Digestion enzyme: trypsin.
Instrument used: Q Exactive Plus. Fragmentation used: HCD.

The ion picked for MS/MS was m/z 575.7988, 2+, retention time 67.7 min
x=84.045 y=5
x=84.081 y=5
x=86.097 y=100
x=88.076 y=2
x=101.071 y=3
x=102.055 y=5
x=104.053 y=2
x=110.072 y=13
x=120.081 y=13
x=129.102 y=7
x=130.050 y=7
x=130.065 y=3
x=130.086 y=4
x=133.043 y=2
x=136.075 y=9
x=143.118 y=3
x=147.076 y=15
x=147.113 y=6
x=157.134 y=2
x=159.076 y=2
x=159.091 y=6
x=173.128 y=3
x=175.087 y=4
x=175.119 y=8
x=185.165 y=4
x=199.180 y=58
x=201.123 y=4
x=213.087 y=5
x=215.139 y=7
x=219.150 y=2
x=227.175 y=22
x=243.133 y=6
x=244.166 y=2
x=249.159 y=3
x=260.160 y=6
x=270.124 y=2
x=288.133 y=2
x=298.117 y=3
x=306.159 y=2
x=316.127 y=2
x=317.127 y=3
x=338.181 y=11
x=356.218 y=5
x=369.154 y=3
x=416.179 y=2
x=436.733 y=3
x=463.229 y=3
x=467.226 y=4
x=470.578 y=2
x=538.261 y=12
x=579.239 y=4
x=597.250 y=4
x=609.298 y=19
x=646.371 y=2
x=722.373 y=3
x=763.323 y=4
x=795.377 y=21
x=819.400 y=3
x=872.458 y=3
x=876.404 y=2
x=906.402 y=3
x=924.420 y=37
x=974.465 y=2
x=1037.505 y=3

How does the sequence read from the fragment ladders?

The neutral mass is 1149.583 Da for the 2+ precursor at m/z 575.7988.

y ladder as read from the C-terminus, with water plus a proton (19.018) as the base:
y1 175.119: +156.101 = R
y2 338.181: +163.062 = Y
y3 467.226: +129.045 = E
y4 538.261: +71.035 = A
y5 609.298: +71.037 = A
y6 795.377: +186.079 = W
y7 924.420: +129.043 = E
y8 1037.505: +113.085 = L/I
From: last y ion; to: whole peptide (MH+); difference: 113.09 = L/I

Reading the b ions from the N-terminus, with a proton (1.007) as the start:
b2 227.175: +226.168 = tentatively L/I + L/I
b3 356.218: +129.043 = E

Answer: the peptide is LIEWAAEYR, with calculated mass 1149.582 Da. Note that the steps do not separate L from I.

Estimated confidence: very strong
Peak labels: 84.045 = imm(E-H2O), 86.097 = imm(L/I), 102.055 = imm(E), 136.075 = imm(Y), 159.091 = imm(W), 175.119 = y1+, 199.180 = a2+, 215.139 = internal IE-CO, 227.175 = b2+, 243.133 = internal IE, 288.133 = internal EW-CO, 298.117 = internal EW-H2O, 316.127 = internal EW, 338.181 = y2+, 356.218 = b3+, 467.226 = y3+, 538.261 = y4+, 609.298 = y5+, 795.377 = y6+, 906.402 = y7-H2O+, 924.420 = y7+, 1037.505 = y8+